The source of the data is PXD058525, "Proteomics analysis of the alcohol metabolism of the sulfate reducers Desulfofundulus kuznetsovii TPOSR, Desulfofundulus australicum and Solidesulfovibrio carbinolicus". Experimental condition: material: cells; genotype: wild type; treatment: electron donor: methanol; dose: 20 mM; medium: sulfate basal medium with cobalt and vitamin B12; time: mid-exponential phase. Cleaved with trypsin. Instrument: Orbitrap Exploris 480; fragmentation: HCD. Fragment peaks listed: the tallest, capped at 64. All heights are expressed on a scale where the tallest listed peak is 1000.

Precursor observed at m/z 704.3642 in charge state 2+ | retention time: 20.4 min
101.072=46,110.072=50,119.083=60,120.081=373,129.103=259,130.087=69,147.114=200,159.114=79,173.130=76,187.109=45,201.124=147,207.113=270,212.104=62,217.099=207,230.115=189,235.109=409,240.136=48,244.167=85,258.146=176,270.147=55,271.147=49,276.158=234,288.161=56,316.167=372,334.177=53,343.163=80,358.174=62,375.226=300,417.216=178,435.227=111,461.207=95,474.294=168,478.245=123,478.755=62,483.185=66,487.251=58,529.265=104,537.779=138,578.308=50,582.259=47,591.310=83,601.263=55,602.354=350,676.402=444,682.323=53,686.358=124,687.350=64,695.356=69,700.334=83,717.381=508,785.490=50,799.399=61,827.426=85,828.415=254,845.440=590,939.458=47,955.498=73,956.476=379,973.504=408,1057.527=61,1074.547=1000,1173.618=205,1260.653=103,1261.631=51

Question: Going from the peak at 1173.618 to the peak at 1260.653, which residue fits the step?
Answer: A difference of 87.035 is observed; it matches serine (S), residue mass 87.032.

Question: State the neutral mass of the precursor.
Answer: The neutral mass is 1406.714 Da, from (m/z − 1.00728) × 2.

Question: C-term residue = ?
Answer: Residue: lysine (K).

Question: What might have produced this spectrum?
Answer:
- FSVTQQDGAVVEK (firm)

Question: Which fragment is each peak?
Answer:
ion	m/z
y1	147.114
y2	276.158
y3	375.226
y4	474.294
y6	602.354
y7	717.381
y8	845.440
y9	973.504
y9++	487.251
y10	1074.547
y10++	537.779
y11	1173.618
y12	1260.653
b2	235.109
b3	334.177
b4	435.227
y1-H2O	129.103
y1-NH3	130.087
y2-H2O	258.146
y8-H2O	827.426
y8-NH3	828.415
y9-H2O	955.498
y9-NH3	956.476
y9-H2O++	478.245
y10-NH3	1057.527
y10-NH3++	529.265
y11-H2O++	578.308
b2-H2O	217.099
b3-H2O	316.167
b4-H2O	417.216
a2	207.113
precursor-H2O++	695.356
SV-CO internal	159.114
VT-CO internal	173.130
SV internal	187.109
VT internal	201.124
TQ-H2O internal	212.104
TQ internal	230.115
DGAV internal	343.163
TQQ internal	358.174
imm Q	101.072
imm F	120.081

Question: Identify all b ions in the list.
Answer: b2, b3 and b4.

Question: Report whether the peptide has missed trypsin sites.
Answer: None.